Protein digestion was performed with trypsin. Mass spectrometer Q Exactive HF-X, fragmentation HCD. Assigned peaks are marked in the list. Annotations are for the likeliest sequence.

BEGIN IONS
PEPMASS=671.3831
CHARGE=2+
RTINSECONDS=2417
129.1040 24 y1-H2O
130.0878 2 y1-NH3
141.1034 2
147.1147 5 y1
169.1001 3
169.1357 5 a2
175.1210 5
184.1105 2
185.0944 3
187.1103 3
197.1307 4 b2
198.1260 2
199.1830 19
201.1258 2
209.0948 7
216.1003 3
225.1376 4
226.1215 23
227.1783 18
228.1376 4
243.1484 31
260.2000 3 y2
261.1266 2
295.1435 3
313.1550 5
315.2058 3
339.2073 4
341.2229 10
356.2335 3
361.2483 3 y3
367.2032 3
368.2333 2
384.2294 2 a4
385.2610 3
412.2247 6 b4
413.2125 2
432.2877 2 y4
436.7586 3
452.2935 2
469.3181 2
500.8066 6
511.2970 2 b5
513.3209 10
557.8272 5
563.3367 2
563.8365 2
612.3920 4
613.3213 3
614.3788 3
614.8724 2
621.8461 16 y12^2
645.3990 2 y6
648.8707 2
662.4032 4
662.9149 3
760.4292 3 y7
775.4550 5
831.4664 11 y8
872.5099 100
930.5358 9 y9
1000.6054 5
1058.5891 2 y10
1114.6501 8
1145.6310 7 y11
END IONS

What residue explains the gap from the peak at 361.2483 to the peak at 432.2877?
The gap equals 71.0394 and corresponds to alanine (A), which has a residue mass of 71.0371.

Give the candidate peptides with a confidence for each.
{"VPSQVADNVATLK": "near certain"}
Another precursor seems to contribute: LLNKPYVGAPLR (2+, m/z 670.92): y1 175.1210, b2 227.1783, b3 341.2229, y3 385.2610, b4 469.3181, y5 513.3209, y6 612.3920, y7 775.4550, y8 872.5099, y9 1000.6054, y10 1114.6501